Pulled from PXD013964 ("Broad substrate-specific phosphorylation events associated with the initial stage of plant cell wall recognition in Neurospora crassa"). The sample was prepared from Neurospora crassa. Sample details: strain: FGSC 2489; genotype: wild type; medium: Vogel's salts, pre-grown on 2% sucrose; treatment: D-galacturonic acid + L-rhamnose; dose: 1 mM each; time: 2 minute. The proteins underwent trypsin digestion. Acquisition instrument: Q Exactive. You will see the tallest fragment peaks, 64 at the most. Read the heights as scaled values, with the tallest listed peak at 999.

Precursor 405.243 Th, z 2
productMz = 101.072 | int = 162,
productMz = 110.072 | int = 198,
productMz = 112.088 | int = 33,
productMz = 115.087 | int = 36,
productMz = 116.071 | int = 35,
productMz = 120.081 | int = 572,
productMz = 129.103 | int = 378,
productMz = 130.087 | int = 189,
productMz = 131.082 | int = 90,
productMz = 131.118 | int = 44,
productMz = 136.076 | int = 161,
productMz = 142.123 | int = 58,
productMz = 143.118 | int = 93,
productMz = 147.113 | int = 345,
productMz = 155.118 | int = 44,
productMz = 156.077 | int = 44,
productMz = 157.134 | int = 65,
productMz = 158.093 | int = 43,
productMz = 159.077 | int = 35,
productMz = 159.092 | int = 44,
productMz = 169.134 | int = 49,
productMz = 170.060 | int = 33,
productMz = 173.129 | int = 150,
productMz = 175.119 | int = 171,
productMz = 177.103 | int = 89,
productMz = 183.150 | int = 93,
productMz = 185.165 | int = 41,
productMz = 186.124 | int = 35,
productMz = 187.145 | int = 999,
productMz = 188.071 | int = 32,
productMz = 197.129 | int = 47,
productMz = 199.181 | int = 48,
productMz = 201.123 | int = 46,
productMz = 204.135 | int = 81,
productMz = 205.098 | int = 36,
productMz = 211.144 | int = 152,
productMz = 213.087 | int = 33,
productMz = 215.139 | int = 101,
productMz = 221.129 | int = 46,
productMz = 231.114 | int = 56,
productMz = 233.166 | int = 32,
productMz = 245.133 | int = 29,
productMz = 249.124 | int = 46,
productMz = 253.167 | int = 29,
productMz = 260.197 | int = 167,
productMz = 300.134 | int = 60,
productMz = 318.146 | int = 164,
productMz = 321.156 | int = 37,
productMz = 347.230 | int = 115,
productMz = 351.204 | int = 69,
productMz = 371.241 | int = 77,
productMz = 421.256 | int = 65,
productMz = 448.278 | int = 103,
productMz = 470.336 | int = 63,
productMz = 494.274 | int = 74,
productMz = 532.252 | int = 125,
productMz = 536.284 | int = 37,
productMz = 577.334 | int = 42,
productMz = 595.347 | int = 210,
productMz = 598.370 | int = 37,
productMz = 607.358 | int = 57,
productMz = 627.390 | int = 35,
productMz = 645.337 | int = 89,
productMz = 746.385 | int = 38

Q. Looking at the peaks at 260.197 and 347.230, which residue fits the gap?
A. Difference 87.033, in line with serine (S) (residue mass 87.032).

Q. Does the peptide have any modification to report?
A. No modifications to list.

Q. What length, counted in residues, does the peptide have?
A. Peptide length = 7 residues.

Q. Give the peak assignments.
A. 120.081 is immonium F | 129.103 is y1-H2O | 130.087 is y1-NH3 | 147.113 is y1 | 173.129 is SL-CO internal | 187.145 is a2 | 197.129 is b2-H2O | 201.123 is SL internal | 215.139 is b2 | 221.129 is FT-CO internal | 231.114 is FT-H2O internal | 249.124 is FT internal | 260.197 is y2 | 347.230 is y3 | 448.278 is y4 | 577.334 is y5-H2O | 595.347 is y5

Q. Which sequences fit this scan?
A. TLFTSLK
Match confidence: 99%

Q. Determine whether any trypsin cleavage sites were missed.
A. No site was missed.

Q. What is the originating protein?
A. Transcription elongation factor (NCU02563, Q7SHQ2), residues 190 to 196.